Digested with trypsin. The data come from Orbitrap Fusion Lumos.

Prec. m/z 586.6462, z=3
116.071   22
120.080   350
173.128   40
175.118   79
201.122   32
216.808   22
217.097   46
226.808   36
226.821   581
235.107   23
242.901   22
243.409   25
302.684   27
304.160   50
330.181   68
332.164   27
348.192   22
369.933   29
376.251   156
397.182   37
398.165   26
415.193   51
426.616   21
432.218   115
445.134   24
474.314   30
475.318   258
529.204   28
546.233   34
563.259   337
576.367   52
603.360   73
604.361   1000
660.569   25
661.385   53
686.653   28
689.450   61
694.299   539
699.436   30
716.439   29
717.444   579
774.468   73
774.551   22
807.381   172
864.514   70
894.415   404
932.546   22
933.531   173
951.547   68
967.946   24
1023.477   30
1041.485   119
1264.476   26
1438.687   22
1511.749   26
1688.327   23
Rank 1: [TMTpro]-AVELFSLMMQER
Confidence: 99%
PTMs: a TMTpro tag on the N-terminus; Molecular formula: C71[13C]7H129N17[15N]2O22S2; Calculated monoisotopic mass: 1756.9177 Da; Mass error: -0.5 ppm; Share of listed intensity explained: 78%; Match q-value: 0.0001; Order taken from the database: none
Peak annotations: 604.361 (b3), 717.444 (b4), 694.299 (y5), 894.415 (y7), 120.080 (imm F), 563.259 (y4), 475.318 (b2), 933.531 (b6-H2O), 807.381 (y6), 376.251 (b1), 1041.485 (y8), 432.218 (y3), 175.118 (y1), 864.514 (b5), 951.547 (b6), 330.181 (internal-LFS-H2O), 689.450 (a4), 576.367 (a3), 415.193 (y3-NH3), 304.160 (y2), 217.097 (internal-FS-H2O), 173.128 (internal-SL-CO), 546.233 (y4-NH3), 201.122 (internal-SL), 699.436 (b4-H2O), 1023.477 (y8-H2O), 332.164 (internal-SLM), 235.107 (internal-FS), 348.192 (internal-LFS)